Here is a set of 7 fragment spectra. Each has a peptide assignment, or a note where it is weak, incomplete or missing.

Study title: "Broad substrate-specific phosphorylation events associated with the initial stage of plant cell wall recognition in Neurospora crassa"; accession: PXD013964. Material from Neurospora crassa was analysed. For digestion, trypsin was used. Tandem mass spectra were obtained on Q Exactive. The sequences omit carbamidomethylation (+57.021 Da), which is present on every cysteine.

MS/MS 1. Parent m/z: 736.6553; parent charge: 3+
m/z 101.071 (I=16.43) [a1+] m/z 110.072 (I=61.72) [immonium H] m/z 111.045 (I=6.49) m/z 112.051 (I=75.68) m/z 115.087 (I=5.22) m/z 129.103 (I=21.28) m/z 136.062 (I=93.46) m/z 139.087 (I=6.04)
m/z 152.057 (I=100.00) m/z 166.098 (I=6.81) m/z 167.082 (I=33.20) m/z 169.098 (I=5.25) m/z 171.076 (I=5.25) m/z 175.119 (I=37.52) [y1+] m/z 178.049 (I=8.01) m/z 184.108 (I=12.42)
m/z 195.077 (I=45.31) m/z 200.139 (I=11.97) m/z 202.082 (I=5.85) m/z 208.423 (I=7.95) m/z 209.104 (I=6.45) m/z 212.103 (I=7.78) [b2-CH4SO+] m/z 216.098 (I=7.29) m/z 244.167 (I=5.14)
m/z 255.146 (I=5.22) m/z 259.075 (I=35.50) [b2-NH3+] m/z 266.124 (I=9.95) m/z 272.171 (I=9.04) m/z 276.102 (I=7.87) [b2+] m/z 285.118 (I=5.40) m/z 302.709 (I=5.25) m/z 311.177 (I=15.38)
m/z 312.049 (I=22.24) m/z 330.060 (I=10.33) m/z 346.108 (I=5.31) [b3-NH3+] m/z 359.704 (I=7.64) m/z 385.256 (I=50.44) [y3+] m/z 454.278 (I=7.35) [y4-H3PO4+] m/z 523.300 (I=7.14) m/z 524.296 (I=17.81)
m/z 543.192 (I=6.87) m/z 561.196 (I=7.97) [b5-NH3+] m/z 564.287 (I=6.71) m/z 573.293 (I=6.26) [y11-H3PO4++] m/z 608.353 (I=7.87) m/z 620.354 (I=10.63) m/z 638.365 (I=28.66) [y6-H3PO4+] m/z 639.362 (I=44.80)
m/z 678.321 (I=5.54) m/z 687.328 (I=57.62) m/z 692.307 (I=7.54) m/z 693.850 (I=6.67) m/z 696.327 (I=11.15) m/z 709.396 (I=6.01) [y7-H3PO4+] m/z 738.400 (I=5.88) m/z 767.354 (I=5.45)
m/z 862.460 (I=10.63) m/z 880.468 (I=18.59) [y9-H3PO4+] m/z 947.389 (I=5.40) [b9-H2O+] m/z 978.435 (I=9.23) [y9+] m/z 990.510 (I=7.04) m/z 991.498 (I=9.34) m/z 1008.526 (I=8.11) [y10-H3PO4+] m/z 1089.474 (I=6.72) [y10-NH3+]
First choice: QM[+15.9949]SNTQSTAHQGNAPSS[+79.9663]PLR - moderate, 80%; else QM[+15.9949]SNTQSTAHQGNAPS[+79.9663]SPLR - very weak, 5%
Source protein: DNA replication licensing factor MCM4 (NCU02539, Q7SHS5)

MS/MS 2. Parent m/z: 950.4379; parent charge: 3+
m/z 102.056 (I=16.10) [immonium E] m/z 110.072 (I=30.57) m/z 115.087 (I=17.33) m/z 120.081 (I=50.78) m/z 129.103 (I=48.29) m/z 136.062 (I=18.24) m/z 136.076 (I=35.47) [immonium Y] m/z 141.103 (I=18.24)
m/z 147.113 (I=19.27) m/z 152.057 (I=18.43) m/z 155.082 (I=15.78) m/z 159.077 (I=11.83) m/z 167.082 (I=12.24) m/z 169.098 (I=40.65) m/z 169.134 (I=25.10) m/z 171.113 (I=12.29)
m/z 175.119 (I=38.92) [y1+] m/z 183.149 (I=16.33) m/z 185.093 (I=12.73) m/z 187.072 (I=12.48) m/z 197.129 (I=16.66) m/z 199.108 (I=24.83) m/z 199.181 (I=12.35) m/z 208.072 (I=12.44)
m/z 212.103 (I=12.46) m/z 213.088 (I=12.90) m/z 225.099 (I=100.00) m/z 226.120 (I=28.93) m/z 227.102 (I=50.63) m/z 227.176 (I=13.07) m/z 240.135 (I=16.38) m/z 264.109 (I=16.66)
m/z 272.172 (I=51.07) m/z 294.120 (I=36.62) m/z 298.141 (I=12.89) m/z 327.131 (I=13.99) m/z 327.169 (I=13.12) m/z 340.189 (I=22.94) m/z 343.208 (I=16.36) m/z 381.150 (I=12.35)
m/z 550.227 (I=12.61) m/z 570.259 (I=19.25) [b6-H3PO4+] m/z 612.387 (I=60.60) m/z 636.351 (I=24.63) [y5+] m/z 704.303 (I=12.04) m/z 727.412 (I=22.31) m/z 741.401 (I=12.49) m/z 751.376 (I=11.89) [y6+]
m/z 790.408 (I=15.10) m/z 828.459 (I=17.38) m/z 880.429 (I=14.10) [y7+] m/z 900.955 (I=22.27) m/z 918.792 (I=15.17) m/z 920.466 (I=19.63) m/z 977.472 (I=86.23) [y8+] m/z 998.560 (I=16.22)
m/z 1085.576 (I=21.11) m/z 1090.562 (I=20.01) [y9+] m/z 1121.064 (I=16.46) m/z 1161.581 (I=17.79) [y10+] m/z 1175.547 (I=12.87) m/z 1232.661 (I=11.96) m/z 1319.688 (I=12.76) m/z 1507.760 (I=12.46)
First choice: GRSES[+79.9663]APIDANGNPELALPEDANIYR - weak, 55%; else GRS[+79.9663]ESAPIDANGNPELALPEDANIYR - very weak, 35%
Source protein: VASt domain-containing protein (NCU06999, V5IMX1)

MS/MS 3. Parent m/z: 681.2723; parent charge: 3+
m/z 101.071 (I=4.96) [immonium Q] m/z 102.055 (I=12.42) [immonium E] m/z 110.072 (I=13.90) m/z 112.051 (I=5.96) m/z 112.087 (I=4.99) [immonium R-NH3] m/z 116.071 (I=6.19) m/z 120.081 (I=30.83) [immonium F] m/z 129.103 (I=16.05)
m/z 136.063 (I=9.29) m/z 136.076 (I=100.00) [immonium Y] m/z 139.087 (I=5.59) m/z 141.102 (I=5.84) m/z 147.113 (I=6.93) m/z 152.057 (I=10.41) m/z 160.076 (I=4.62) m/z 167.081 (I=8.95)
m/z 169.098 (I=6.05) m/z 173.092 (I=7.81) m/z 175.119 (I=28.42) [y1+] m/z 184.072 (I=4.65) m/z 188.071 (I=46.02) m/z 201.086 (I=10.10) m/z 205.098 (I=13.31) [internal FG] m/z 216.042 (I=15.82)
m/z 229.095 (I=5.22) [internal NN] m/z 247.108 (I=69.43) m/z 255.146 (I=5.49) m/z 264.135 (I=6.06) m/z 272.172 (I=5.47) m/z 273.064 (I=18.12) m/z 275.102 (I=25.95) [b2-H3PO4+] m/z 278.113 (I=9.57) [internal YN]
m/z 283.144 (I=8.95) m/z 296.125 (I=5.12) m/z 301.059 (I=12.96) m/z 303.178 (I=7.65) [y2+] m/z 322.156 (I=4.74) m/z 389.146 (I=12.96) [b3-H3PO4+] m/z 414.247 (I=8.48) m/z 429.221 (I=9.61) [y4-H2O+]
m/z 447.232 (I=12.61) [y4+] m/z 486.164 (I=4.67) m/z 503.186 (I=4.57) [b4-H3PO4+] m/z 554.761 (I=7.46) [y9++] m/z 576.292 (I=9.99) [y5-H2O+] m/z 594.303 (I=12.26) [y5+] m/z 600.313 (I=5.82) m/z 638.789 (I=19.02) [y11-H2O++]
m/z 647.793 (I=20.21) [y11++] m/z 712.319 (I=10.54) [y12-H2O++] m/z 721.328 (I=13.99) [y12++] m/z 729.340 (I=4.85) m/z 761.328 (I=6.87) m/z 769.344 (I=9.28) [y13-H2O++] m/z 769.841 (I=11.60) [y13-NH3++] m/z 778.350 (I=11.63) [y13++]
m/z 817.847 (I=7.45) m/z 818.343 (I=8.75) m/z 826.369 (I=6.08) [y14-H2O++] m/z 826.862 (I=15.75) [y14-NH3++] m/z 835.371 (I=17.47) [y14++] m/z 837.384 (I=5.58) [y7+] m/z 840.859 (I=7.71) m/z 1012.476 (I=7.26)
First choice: [+42.0106]-S[+79.9663]YNNFGERDNEFGSQR - very strong, 99%
Mass error: -0.6 ppm
Bonds covered: 10 of 15
Source protein: Uncharacterized protein (NCU07287, Q7S980)
Stretches of unproven order: S1-Y2, G6-E7, R8-D9, N10-E11, G13-S14

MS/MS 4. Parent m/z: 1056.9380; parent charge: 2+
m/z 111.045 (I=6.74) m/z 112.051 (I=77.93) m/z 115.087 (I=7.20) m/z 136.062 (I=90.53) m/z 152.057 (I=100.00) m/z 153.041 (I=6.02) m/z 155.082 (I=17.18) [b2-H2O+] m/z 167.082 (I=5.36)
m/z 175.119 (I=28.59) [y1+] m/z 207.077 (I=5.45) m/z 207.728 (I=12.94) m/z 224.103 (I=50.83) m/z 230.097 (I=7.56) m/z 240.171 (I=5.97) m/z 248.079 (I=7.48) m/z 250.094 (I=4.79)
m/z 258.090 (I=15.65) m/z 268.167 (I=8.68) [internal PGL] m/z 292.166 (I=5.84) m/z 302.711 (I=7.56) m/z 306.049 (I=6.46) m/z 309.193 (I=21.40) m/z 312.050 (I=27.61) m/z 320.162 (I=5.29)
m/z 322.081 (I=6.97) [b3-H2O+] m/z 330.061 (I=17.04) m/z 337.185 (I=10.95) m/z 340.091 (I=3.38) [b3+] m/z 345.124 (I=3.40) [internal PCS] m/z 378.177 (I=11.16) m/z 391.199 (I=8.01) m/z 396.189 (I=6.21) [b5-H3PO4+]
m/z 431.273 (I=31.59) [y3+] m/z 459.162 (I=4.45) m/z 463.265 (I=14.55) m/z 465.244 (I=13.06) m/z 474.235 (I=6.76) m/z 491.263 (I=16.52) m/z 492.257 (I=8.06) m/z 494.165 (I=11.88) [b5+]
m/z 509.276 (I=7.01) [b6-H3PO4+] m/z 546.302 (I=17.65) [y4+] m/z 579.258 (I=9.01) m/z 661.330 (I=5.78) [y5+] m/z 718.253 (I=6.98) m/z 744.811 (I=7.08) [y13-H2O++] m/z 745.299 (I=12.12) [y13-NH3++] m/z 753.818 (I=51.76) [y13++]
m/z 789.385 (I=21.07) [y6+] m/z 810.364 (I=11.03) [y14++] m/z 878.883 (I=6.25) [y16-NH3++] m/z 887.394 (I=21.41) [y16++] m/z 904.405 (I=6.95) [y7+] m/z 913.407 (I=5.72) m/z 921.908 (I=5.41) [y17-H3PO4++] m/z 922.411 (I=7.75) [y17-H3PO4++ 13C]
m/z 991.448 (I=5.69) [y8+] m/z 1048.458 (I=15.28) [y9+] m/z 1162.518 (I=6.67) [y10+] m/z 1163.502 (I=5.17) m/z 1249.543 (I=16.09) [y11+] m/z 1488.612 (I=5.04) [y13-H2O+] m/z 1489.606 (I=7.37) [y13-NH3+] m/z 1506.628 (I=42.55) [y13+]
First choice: ATS[+79.9663]PGLPCSNGSDQDDQKR - strong, 95%
Mass error: +1.7 ppm
Bonds covered: 13 of 18
Source protein: Proteasome activator subunit 4 (NCU05620, V5IN29)
Stretches of unproven order: A1-S3, P4-G5, P7-C8, Q17-K18

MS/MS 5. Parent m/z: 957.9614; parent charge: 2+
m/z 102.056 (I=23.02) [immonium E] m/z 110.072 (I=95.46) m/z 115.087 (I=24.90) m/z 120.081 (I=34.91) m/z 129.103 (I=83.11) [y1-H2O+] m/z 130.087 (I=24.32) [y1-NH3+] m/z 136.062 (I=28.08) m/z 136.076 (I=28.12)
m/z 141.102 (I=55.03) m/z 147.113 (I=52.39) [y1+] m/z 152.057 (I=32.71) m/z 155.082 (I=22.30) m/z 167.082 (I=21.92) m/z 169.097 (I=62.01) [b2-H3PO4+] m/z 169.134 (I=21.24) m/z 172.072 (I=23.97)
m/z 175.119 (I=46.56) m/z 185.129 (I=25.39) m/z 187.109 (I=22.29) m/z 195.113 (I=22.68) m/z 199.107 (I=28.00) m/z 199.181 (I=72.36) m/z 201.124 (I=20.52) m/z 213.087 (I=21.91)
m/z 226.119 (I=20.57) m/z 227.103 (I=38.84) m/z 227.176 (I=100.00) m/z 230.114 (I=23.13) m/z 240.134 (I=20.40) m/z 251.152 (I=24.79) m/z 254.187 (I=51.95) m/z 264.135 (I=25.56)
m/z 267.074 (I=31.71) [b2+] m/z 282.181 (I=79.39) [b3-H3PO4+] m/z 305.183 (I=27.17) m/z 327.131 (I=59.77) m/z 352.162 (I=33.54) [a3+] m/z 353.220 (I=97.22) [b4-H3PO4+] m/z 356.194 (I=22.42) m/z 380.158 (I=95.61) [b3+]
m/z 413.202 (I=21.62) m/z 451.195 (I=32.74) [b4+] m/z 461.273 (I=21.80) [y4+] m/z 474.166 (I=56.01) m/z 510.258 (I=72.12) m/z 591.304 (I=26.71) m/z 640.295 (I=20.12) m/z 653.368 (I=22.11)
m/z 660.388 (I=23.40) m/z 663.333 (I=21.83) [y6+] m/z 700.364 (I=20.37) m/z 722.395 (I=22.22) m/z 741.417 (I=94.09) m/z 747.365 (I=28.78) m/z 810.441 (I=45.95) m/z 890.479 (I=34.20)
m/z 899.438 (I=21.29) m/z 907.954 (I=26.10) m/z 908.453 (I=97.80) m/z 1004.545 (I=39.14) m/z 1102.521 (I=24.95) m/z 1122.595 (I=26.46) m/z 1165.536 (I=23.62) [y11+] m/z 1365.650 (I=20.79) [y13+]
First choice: S[+79.9663]VIAVSLTSNEASDLNSK - strong, 90%
Mass error: +5.2 ppm
Bonds covered: 8 of 17
Source protein: H/ACA ribonucleoprotein complex subunit 2 (NCU01331, Q1K7U2)
Stretches of unproven order: S1-V2, S6-L7, T8-A12, S13-D14, L15-S17

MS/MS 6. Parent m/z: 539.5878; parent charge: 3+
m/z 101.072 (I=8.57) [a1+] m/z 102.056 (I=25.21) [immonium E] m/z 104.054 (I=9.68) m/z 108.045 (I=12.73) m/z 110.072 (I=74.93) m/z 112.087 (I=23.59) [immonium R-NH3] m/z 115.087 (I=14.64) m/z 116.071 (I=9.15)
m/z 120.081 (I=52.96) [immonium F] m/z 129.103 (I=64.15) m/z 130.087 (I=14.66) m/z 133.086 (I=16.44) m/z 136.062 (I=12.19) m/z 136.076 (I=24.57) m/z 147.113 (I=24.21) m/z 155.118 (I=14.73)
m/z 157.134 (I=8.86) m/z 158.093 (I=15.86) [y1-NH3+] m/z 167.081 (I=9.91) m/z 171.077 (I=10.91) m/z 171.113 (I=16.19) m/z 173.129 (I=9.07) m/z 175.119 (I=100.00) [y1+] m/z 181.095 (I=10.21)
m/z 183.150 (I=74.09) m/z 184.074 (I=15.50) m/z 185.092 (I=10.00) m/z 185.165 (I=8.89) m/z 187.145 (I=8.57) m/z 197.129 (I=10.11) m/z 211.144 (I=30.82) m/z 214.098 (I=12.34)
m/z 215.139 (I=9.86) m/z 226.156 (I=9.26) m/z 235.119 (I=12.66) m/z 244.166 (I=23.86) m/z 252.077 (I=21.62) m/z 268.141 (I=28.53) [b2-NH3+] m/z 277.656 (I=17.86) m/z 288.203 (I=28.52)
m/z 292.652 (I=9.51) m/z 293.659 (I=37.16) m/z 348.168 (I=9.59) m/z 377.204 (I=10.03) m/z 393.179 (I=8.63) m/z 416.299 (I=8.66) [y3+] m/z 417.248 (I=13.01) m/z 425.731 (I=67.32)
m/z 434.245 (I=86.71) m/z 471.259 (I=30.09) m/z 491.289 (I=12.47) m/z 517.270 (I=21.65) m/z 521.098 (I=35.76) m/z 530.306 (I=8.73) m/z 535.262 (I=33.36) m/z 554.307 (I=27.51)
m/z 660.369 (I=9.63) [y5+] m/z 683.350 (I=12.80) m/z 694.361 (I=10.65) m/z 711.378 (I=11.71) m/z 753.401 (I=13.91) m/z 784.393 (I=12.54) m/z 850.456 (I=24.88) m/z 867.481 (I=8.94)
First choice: QRQSFT[+79.9663]EEDLKR - weak, 50%; else QRQS[+79.9663]FTEEDLKR - weak, 40%
Source protein: Vacuolar protein sorting-associated protein (NCU05837, Q7S5K6)

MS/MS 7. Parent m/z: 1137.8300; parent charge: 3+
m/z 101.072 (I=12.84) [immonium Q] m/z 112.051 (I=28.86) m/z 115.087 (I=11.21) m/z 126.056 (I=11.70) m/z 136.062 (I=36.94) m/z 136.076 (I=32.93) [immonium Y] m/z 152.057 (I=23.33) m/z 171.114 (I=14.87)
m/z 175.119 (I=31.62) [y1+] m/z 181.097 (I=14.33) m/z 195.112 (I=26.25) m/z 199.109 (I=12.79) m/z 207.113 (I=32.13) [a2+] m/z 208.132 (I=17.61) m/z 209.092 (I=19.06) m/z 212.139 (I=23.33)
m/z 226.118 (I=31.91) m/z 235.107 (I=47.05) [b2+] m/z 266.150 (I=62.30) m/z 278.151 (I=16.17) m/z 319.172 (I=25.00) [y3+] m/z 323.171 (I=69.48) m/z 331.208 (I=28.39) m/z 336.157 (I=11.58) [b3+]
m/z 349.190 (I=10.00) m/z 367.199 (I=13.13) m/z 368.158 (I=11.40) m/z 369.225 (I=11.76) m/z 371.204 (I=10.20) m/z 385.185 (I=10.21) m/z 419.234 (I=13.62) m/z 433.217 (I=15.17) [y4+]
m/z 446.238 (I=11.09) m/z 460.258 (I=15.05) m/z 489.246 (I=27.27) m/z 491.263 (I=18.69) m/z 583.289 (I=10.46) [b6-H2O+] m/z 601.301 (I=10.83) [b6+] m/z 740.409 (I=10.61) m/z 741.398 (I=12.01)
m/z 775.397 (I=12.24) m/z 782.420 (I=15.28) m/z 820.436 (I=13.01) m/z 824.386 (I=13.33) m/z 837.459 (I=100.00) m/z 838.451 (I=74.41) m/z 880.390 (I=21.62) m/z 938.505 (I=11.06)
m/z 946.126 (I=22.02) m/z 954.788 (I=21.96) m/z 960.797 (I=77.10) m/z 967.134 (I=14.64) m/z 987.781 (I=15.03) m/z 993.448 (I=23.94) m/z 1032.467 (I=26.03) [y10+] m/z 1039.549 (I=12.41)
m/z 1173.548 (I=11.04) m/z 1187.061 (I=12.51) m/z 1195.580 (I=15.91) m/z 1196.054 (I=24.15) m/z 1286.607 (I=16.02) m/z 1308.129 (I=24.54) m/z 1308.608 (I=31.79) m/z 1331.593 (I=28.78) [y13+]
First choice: YATPPAPQPS[+79.9663]TSRPPS[+79.9663]GLDGQNPSQSAENGSR - very weak, 20%; else YATPPAPQPS[+79.9663]TS[+79.9663]RPPSGLDGQNPSQSAENGSR - very weak, 20%; else YATPPAPQPSTS[+79.9663]RPPS[+79.9663]GLDGQNPSQSAENGSR - very weak, 15%; else YATPPAPQPS[+79.9663]T[+79.9663]SRPPSGLDGQNPSQSAENGSR - very weak, 10%